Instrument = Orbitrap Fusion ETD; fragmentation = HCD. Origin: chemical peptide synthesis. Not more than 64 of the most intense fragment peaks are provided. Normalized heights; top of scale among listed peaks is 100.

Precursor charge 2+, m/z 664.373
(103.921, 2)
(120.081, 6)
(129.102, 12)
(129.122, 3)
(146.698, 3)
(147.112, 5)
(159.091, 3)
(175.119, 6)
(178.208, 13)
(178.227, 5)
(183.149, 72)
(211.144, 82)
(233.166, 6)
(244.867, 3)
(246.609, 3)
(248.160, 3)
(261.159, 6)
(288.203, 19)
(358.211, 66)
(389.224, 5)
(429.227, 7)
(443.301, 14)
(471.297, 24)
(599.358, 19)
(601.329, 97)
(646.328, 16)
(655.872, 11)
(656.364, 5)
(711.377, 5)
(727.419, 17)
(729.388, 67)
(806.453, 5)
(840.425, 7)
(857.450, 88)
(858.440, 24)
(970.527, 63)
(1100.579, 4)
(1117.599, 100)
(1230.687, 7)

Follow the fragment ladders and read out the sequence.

From precursor m/z 664.373 and charge 2+, the neutral mass comes to 1326.731 Da.

The y-ion series, read from the C-terminus, with a start of 19.018 (water plus a proton):
y1 175.119: +156.101 = R
y2 288.203: +113.084 = L/I
y? 601.329: +313.126 = a gap of unknown composition
y? 729.388: +128.059 = Q
y? 857.450: +128.062 = Q
y? 970.527: +113.077 = L/I
y? 1117.599: +147.072 = F
y? 1230.687: +113.088 = L/I
From: last y ion; to: whole peptide (MH+); difference: 97.05 = P

b series, read from the N-terminus, starting from a proton (1.007):
b2 211.144: +210.137 = a gap, perhaps L/I + P
b3 358.211: +147.067 = F
b4 471.297: +113.086 = L/I
b5 599.358: +128.061 = Q
b6 727.419: +128.061 = Q

Result: PLFLQQ[313.126 Da]LR, incomplete where a mass is shown. Each L may be isoleucine.

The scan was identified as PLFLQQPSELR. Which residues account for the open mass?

PSE accounts for the 313.126 gap (calc. 313.127).
The whole peptide comes to 1326.730 Da, against 1326.731 measured.

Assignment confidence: very high
Annotation:
1117.599  y(9)
601.329  y(5)
857.450  y(7)
211.144  b(2)
183.149  a(2)
729.388  y(6)
358.211  b(3)
970.527  y(8)
471.297  b(4)
288.203  y(2)
599.358  b(5)
727.419  b(6)
443.301  a(4)
840.425  y(7)-NH3
429.227  y(7)++
1230.687  y(10)
175.119  y(1)
120.081  immonium F
261.159  internal LF
233.166  internal LF-CO
711.377  y(6)-H2O
806.453  b(7)-H2O
1100.579  y(9)-NH3